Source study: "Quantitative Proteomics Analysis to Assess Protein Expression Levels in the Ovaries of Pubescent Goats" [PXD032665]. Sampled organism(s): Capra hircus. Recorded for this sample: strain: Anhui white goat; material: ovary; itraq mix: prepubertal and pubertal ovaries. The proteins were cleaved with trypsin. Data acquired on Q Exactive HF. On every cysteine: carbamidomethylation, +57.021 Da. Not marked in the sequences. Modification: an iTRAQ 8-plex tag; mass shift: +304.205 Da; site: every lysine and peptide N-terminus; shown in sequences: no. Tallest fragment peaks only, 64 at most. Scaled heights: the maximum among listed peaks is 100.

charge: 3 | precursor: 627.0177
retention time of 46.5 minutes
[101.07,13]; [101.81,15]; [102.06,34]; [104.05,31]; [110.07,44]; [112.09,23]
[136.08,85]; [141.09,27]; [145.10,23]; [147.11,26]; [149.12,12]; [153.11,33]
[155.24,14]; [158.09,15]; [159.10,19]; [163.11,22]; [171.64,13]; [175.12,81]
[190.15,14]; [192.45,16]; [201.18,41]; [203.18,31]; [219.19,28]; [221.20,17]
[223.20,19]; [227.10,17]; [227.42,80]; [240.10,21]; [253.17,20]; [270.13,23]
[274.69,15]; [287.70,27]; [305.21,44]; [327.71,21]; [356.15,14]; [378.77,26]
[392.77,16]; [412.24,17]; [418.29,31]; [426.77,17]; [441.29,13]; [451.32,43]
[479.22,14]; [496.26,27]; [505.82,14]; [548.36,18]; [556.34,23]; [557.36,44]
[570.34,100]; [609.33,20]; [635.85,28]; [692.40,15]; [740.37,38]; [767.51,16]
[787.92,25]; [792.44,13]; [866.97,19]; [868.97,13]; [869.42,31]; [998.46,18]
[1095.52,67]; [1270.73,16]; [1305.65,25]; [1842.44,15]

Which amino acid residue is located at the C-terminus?
Arginine (R)

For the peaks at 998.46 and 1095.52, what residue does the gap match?
The gap equals 97.06 and corresponds to proline (P), which has a residue mass of 97.05.

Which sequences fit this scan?
IRPLPEEMLSYAR, near certain

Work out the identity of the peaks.
102.06 is Imm-E, 104.05 is Imm-M, 112.09 is Imm-R-NH3, 136.08 is Imm-Y, 158.09 is y1-NH3, 175.12 is y1, 227.10 is int PE, 287.70 is b2 2+, 305.21 is tag ion, 327.71 is b3-NH3 2+, 356.15 is int PEE, 392.77 is b4 2+, 418.29 is b1, 441.29 is b5 2+, 479.22 is y4-NH3, 496.26 is y4, 505.82 is b6 2+, 557.36 is b2-NH3, 570.34 is b7 2+, 609.33 is y5, 635.85 is b8 2+, 692.40 is b9 2+, 740.37 is y6, 767.51 is b4-NH3, 869.42 is y7, 998.46 is y8, 1095.52 is y9, 1270.73 is b8, 1305.65 is y11

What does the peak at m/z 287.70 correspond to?
m/z 287.70 is due to b2 2+, that is, the first 2 residues (IR), charge 2+.

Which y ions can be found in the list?
y1, y4, y5, y6, y7, y8, y9 and y11.